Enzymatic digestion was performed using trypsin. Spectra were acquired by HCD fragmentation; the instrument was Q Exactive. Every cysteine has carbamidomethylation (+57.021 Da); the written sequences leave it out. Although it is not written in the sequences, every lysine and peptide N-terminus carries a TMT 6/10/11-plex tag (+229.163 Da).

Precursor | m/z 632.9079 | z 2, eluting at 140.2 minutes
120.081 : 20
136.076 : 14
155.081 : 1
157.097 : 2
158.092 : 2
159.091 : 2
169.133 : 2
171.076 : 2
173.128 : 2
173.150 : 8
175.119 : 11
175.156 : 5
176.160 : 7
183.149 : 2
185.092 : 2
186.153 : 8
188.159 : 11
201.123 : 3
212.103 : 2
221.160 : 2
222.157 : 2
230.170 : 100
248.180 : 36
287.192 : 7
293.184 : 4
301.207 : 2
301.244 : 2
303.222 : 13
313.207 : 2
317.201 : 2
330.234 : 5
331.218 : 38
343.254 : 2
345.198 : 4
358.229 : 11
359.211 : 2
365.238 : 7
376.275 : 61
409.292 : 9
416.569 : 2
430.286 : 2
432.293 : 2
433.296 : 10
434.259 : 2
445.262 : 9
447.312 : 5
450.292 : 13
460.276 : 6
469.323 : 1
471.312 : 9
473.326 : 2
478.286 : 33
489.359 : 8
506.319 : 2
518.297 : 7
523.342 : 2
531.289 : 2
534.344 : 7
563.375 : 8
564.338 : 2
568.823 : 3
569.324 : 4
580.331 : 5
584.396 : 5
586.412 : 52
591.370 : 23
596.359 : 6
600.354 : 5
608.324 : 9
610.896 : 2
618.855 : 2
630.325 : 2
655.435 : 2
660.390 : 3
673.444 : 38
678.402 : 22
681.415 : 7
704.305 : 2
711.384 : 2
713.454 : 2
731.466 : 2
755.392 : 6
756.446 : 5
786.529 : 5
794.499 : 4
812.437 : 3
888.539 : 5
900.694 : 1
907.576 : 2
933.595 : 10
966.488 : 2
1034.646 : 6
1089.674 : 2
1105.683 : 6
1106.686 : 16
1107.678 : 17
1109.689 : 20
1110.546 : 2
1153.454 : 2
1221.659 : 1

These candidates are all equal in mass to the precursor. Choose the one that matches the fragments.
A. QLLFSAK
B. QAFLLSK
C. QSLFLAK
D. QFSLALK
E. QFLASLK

The answer is A, QLLFSAK.

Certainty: probable, 90%
Peak assignments:
m/z 230.17: tag ion
m/z 376.28: y1
m/z 120.08: imm. F
m/z 358.23: b1
m/z 471.31: b2
m/z 534.34: y3
m/z 681.42: y4
m/z 330.23: a1
m/z 584.40: b3
m/z 447.31: y2
m/z 794.50: y5
m/z 430.29: y2-NH3
m/z 731.47: b4
m/z 713.45: b4-H2O
m/z 907.58: y6
Likely co-fragmented peptide: TFISPIK [z=2] - b2 478.29, y2 489.36, y3 586.41, b3 591.37, y4 673.44, b4 678.40, y5 786.53, b6 888.54, y6 933.60